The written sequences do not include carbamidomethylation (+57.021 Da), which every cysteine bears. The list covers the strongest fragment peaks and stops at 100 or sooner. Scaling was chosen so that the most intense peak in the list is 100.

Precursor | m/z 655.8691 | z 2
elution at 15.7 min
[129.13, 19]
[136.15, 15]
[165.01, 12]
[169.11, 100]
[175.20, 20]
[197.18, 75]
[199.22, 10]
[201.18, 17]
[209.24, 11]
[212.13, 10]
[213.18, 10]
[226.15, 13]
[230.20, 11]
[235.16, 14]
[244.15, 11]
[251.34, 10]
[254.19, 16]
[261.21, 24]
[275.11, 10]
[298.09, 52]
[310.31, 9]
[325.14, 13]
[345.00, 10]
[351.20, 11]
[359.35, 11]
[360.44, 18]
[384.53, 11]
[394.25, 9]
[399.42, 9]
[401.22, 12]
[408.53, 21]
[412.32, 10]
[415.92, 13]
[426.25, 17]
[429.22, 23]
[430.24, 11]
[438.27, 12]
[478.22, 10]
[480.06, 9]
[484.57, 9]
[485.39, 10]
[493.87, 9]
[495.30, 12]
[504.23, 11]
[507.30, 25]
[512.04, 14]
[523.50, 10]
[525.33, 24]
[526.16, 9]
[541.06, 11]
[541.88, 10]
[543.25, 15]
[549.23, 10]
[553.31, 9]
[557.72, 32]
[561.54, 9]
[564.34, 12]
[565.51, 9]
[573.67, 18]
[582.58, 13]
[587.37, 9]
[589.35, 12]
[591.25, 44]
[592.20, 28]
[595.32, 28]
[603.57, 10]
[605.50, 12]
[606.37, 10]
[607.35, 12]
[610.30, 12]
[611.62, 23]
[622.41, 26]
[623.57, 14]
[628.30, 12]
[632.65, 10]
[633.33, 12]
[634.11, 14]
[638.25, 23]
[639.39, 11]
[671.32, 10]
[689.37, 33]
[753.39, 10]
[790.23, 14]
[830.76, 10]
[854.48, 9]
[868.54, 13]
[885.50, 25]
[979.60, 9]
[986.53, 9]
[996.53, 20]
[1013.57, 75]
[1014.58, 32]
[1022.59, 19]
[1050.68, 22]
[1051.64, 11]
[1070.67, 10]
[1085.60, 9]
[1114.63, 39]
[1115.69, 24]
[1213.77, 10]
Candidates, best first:
1) PVTPARPPPHNK (secure)
Mods: none
Elemental formula: C59H95N19O15
Theoretical neutral mass: 1309.7255 Da
Error: -1.4 ppm
Matched intensity: 39%
Cleavages seen: 6 of 11
Protein match: Cell division cycle-associated protein 3 (CDCA3, Q99618)
Residues: 8-19
Taxon: Homo sapiens
Neutral mass: 1309.724 Da
Peptide ends: one end was not made by the enzyme
Order not fixed by the main ion series: P4-R6, P9-H10, N11-K12
Fragment matches:
mz,ion
169.11,a2
1013.57,y9
197.18,b2
298.09,b3
1114.63,y10
689.37,y6
1014.58,y9 M+1
557.72,y10++
622.41,b6
507.30,y9++
261.21,y2
1115.69,y10 M+1
1050.68,b10
996.53,y9-NH3
129.13,y1-H2O
495.30,y4
607.35,y11++
438.27,a5
244.15,y2-NH3
1051.64,b10 M+1
1213.77,y11
478.22,y4-NH3

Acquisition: The sample was prepared from Homo sapiens. Sample conditions: run type: fraction series; strain: HCCLM3; material: cultured cells; health: hepatocellular carcinoma; medium: DMEM with 10% fetal bovine serum; extract: whole-cell lysate tryptic peptides, high-pH reversed-phase fractionated; fraction: 4. Protein digestion was performed with trypsin. Instrument = Q Exactive HF; fragmentation = HCD. Fragment tolerance: 0.5 m/z.